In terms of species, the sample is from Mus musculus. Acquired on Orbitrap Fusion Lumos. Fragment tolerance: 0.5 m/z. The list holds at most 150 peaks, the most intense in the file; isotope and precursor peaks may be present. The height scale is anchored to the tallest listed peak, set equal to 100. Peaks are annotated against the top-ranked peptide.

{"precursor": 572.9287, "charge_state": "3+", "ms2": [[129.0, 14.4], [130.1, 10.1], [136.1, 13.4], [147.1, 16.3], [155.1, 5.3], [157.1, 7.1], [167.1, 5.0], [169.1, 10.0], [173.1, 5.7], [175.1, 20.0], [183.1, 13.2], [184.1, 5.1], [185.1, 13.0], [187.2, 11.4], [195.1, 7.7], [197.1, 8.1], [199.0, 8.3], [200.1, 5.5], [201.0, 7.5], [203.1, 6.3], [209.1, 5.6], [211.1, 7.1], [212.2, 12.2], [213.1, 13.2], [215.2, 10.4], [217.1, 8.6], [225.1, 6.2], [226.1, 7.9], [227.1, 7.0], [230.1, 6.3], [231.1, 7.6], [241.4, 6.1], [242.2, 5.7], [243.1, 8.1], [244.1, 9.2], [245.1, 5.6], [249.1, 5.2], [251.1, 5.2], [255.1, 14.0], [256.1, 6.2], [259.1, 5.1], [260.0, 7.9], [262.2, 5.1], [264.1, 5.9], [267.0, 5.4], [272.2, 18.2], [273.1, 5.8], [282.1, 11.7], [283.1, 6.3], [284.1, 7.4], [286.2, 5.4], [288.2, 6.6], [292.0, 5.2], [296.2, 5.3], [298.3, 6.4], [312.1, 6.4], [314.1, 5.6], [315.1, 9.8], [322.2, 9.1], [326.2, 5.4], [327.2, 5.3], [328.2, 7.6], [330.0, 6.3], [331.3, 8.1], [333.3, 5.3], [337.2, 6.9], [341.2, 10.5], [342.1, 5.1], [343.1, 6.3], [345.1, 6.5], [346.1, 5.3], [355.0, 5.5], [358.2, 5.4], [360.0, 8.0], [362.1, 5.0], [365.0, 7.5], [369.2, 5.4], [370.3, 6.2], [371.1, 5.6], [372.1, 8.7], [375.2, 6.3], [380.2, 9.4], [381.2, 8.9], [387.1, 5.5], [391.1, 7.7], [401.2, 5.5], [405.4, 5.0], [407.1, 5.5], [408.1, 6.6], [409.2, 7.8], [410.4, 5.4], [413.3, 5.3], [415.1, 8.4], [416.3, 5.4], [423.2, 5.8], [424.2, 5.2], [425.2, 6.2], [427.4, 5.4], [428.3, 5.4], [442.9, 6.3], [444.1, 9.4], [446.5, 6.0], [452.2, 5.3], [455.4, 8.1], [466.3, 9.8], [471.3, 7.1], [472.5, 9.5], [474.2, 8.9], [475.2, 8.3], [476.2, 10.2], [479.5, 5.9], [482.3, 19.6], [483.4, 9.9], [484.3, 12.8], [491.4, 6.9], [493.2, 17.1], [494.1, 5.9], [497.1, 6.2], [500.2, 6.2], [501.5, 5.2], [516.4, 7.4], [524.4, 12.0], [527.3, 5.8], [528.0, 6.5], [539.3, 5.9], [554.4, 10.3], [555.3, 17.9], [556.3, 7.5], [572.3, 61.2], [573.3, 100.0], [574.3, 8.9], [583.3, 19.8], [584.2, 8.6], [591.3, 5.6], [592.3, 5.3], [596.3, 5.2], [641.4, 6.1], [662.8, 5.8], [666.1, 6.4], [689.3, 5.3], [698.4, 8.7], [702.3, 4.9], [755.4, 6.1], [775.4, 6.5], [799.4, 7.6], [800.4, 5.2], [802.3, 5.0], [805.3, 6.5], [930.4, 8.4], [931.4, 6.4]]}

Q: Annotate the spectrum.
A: y1 at 175.1; y2 at 272.2; y4 at 482.3; y5 at 583.3; y6 at 698.4; y7 at 799.4; y8 at 930.4; y14 2+ at 775.4; b5 at 591.3; b2-H3PO4 at 167.1; b3-H2O at 362.1; b7-H3PO4 at 689.3; y5 isotope at 584.2; y8 isotope at 931.4

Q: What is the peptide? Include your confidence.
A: S(+79.97)PDPNPVMTDTPIPR
P(correct): 0.90
Alternatives: SPDPNPVMT(+79.97)DTPIPR, 0.05
The doubt is over which residue is modified.

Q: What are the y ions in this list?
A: y1, y2, y4, y5, y6, y7, y8 and y14.

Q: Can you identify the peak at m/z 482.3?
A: m/z 482.3: y4, the last 4 residues (PIPR), charge 1+.

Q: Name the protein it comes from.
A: Neogenin (Neo1, P97798), residues 1209 to 1223.

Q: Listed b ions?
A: b5.